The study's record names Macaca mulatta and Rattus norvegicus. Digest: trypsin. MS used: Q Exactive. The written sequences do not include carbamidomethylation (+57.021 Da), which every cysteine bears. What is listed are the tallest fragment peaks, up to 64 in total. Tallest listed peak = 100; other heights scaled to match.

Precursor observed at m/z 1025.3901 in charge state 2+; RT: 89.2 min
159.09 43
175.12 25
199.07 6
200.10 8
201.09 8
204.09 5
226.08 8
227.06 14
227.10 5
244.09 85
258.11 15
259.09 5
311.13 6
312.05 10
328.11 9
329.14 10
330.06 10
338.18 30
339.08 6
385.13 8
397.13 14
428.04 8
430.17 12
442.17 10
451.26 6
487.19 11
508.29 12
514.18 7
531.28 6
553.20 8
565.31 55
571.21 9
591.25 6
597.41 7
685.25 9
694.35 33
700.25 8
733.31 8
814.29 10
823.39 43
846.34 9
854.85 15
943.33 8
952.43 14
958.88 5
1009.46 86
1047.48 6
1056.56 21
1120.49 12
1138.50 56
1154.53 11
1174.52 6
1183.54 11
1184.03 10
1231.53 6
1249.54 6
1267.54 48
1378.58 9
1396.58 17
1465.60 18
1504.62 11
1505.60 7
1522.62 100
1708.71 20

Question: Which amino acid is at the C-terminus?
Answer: Arginine (R).

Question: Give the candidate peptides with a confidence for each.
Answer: DQWGS(+79.97)EEEGEEEGGIYR
Estimated confidence: secure, 99%

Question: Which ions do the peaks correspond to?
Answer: 159.09 = immonium W, 175.12 = y1+, 226.08 = b2-H2O+, 227.06 = b2-NH3+, 244.09 = b2+, 259.09 = internal EE, 338.18 = y2+, 430.17 = b3+, 451.26 = y3+, 487.19 = b4+, 508.29 = y4+, 565.31 = y5+, 685.25 = b6-H3PO4+, 694.35 = y6+, 733.31 = y13-H3PO4++, 814.29 = b7-H3PO4+, 823.39 = y7+, 854.85 = y15-H3PO4++, 952.43 = y8+, 1009.46 = y9+, 1120.49 = y10-H2O+, 1138.50 = y10+, 1249.54 = y11-H2O+, 1267.54 = y11+, 1378.58 = y12-H2O+, 1396.58 = y12+, 1465.60 = y13-H3PO4+, 1522.62 = y14-H3PO4+, 1708.71 = y15-H3PO4+

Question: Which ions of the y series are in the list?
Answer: y1, y2, y3, y4, y5, y6, y7, y8, y9, y10, y11 and y12.

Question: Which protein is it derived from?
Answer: CDC42 effector protein (Rho GTPase binding) 4 (Predicted), isoform CRA_a (Cdc42ep4, A0A8I5Y758, Rattus norvegicus), residues 219 to 235.